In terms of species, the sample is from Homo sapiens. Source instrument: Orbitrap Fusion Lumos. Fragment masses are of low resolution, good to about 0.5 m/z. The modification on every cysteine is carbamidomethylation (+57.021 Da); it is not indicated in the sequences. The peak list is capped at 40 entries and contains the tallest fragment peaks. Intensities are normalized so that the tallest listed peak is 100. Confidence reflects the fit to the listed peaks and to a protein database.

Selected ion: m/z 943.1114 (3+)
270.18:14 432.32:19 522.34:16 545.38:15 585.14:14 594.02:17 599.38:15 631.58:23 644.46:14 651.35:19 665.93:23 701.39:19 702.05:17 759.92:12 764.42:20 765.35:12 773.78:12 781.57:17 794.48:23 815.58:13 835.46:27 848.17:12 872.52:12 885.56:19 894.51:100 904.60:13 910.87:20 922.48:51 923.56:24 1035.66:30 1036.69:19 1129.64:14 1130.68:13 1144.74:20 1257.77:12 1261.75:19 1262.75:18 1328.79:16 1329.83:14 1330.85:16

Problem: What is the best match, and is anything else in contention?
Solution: RLSLESEGAGEGAAAS[Phospho]PELSALEEAFR
Match confidence: secure, 99%

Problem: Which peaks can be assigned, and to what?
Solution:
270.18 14 b2
432.32 19 unknown
522.34 16 y4
545.38 15 unknown
585.14 14 unknown
594.02 17 b12++
599.38 15 b5
631.58 23 y11++
644.46 14 unknown
651.35 19 y5
665.93 23 y12-H3PO4++
701.39 19 y13-H3PO4++
702.05 17 unknown
759.92 12 unknown
764.42 20 y6
765.35 12 y6 isotope
773.78 12 unknown
781.57 17 unknown
794.48 23 unknown
815.58 13 b7
835.46 27 y7
848.17 12 b18-H3PO4++
872.52 12 b8
885.56 19 unknown
894.51 100 unknown
904.60 13 b19-H3PO4++
910.87 20 parent-H3PO4+++
922.48 51 y8
923.56 24 y8 isotope
1035.66 30 y9
1036.69 19 y9 isotope
1129.64 14 b11
1130.68 13 b11 isotope
1144.74 20 b23-H2O++
1257.77 12 b13
1261.75 19 y11
1262.75 18 y11 isotope
1328.79 16 b14
1329.83 14 b14 isotope
1330.85 16 unknown

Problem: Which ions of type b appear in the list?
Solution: b2, b5, b7, b8, b11, b12, b13 and b14.

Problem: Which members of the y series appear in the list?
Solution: y4, y5, y6, y7, y8, y9 and y11.

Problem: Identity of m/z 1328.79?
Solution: m/z 1328.79, ion b14, the first 14 residues (RLSLESEGAGEGAA), charge 1+.